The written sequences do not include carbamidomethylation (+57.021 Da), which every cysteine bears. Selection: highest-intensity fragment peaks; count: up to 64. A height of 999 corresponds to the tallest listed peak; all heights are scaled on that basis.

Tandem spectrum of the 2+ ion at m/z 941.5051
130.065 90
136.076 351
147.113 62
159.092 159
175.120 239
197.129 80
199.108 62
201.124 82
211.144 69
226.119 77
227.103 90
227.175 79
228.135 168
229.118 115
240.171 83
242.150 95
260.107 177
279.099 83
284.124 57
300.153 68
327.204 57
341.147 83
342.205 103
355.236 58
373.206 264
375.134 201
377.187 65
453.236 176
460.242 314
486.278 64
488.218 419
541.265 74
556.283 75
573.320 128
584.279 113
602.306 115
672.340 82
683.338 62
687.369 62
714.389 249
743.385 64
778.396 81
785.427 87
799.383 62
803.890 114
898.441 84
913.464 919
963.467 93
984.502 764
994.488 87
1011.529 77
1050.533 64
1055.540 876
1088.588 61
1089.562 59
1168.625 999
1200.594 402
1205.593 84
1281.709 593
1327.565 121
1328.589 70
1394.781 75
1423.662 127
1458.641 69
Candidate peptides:
  LDMQLIIAAPENISPEK, 99%
Mods: none | Formula: C83H140N20O27S | Share of listed intensity explained: 65% | Bond coverage: 12 of 16 | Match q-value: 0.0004 | Precursor neutral mass: 1880.996 Da | Order taken from the database: L1-D2, M3-Q4, P10-E11, P15-E16
Ions assigned:
- 147.113: y1
- 199.108: int(PE-CO)
- 201.124: a2
- 227.103: int(PE)
- 227.175: int(LI)
- 228.135: int(NI)
- 229.118: b2
- 242.150: int(QL)
- 260.107: int(MQ)
- 341.147: int(PEN)
- 355.236: int(QLI)
- 373.206: y3
- 375.134: int(DMQ)
- 460.242: y4
- 486.278: int(MQLI)
- 488.218: b4
- 541.265: int(PENIS)
- 573.320: y5
- 584.279: b5-NH3
- 687.369: y6
- 714.389: b6
- 799.383: y7-NH3
- 913.464: y8
- 984.502: y9
- 1055.540: y10
- 1168.625: y11
- 1281.709: y12
- 1394.781: y13

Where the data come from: The sample was prepared from Enterobacter cloacae. Cleavage enzyme: trypsin. Data were collected on Q Exactive Plus. Processing: isotope clusters collapsed and converted to charge 1; other peaks left as measured.